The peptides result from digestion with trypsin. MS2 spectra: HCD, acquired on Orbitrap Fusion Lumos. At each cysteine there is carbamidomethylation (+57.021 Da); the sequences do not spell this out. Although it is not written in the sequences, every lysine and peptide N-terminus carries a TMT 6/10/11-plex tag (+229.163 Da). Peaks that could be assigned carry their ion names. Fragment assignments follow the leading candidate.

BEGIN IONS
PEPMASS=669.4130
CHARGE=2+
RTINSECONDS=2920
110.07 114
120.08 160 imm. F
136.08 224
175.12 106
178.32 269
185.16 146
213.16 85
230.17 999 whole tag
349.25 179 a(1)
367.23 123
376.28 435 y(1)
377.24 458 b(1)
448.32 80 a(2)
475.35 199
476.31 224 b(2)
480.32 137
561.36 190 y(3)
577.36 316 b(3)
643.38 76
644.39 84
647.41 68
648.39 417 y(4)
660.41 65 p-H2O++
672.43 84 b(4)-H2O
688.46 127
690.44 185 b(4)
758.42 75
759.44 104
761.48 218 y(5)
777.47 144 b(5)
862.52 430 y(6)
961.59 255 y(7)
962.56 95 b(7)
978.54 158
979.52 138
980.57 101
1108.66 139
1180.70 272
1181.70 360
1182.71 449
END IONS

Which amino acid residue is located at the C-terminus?
Lysine (K).

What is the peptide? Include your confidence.
FVTISGQK
Chance of being right: 99%

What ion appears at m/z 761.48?
It is y(5) at m/z 761.48: the last 5 residues (ISGQK), charge 1+.

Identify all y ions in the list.
y1, y3, y4, y5, y6 and y7.